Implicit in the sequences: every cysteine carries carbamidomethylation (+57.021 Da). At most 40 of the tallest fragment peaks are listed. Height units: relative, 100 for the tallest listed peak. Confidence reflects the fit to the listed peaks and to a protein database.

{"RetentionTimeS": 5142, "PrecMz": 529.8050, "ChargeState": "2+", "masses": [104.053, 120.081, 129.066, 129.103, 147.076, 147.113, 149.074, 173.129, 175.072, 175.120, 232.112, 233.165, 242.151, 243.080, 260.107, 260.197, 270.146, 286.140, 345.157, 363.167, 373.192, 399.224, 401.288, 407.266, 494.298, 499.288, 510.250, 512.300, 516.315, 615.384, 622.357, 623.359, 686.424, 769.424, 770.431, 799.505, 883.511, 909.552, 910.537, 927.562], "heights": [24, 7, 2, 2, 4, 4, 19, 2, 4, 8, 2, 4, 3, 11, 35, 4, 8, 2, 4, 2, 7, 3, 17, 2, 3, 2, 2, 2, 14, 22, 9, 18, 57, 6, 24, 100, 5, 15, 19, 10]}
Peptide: MQLAVDLLR
Reliability: secure
Mods: none
Explained intensity: 72%
Neutral mass: 1057.595 Da
Stretches of unproven order: none
Peak identities: 104.053 -> imm M | 175.120 -> y1 | 232.112 -> a2 | 242.151 -> int QL | 243.080 -> b2-NH3 | 260.107 -> b2 | 286.140 -> int AVD | 373.192 -> b3 | 399.224 -> int LAVD | 401.288 -> y3 | 499.288 -> y4-NH3 | 516.315 -> y4 | 615.384 -> y5 | 686.424 -> y6 | 799.505 -> y7 | 909.552 -> y8-H2O | 910.537 -> y8-NH3 | 927.562 -> y8

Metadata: Sample conditions: organism: Cuerna striata; material: spermatostyles (pooled from several males); extract: SDS-PAGE gel slice, in-gel tryptic digest; fraction: gel slice 3. The protein sample was treated with trypsin for digestion. Spectrometer: Orbitrap Fusion Lumos.